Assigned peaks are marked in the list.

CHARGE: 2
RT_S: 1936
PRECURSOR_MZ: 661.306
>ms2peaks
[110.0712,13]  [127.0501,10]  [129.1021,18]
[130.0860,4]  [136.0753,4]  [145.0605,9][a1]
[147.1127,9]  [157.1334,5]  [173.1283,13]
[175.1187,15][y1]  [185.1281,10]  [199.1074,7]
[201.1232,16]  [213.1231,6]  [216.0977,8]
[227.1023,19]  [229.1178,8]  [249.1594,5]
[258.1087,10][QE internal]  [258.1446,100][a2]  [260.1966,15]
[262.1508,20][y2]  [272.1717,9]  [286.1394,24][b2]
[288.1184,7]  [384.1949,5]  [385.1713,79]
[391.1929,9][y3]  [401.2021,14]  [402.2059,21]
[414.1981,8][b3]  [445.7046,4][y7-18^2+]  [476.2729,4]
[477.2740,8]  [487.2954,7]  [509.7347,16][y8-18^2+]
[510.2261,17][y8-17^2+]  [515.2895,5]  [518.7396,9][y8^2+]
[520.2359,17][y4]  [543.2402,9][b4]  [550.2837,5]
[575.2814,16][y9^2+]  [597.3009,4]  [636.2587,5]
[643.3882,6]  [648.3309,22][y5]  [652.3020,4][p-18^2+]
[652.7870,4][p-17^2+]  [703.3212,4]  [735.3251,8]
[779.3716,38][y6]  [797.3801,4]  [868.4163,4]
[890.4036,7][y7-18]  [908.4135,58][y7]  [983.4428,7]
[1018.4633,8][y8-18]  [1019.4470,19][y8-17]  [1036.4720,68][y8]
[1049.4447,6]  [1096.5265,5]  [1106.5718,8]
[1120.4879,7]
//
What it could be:
* (cam)-DLQEMKEESR [70%]
* D(cam)LQEMKEESR [15%]
Species: Bos taurus | Neutral mass: 1320.597 Da

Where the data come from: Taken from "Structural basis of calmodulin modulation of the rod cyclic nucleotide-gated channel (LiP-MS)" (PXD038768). Organism of origin: Bos taurus. Rod outer segments in LiP buffer, calmodulin titration, 5 min proteinase K or water, boiled, deoxycholate, TCEP/iodoacetamide, trypsin/Lys-C, C18 cleanup; Easy-nLC 1200 C18 120 min gradient, Orbitrap Exploris 480, 41-window DIA; pooled DDA for library. Sample details: material: rod outer segment membranes. Digestion: trypsin. Instrument: Orbitrap Exploris 480; fragmentation: HCD.